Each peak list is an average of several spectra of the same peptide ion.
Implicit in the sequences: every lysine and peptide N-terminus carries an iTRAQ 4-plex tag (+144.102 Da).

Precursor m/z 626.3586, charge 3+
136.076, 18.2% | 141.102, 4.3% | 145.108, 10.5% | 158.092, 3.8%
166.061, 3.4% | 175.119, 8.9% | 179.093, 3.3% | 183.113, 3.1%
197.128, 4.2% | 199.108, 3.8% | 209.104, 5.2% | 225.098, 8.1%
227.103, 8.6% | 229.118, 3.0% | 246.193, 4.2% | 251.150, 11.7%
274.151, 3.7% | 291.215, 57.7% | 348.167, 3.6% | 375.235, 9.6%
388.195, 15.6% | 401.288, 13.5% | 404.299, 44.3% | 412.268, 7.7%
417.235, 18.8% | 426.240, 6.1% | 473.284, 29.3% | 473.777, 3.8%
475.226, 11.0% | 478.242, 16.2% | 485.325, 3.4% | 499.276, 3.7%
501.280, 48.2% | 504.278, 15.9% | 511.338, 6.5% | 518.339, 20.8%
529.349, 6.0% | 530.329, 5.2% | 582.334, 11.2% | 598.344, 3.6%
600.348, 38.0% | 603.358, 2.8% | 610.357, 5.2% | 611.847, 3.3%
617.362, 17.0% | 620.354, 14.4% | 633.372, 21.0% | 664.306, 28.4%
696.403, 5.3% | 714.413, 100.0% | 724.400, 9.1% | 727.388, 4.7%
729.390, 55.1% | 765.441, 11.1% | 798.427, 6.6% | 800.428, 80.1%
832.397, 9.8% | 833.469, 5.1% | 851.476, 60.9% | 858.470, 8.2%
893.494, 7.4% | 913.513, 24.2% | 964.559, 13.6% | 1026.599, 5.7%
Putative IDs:
* ENIVEAIIHSPELIR (confidence 99%)
Elemental formula: C81[13C]3H141N22[15N]O25
Intensity explained: 62%
Order not shown by the fragments: S10-P11
Peaks accounted for: 145.108: tag ion; 158.092: y1-NH3+; 175.119: y1+; 199.108: internal PE-CO; 225.098: internal HS; 227.103: internal PE; 229.118: internal VE; 251.150: internal IH; 274.151: b1+; 388.195: b2+; 401.288: y3+; 417.235: y7-H2O++; 426.240: y7++; 473.284: a3+; 473.777: y8-H2O++; 501.280: b3+; 530.329: y4+; 582.334: b9++; 600.348: b4+; 610.357: y5-NH3+; 620.354: precursor-H2O+++; 696.403: y6-H2O+; 714.413: y6+; 729.390: b5+; 800.428: b6+; 833.469: y7-H2O+; 851.476: y7+; 913.513: b7+; 964.559: y8+; 1026.599: b8+

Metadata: Species: Plasmodium falciparum. Fragmentation by HCD.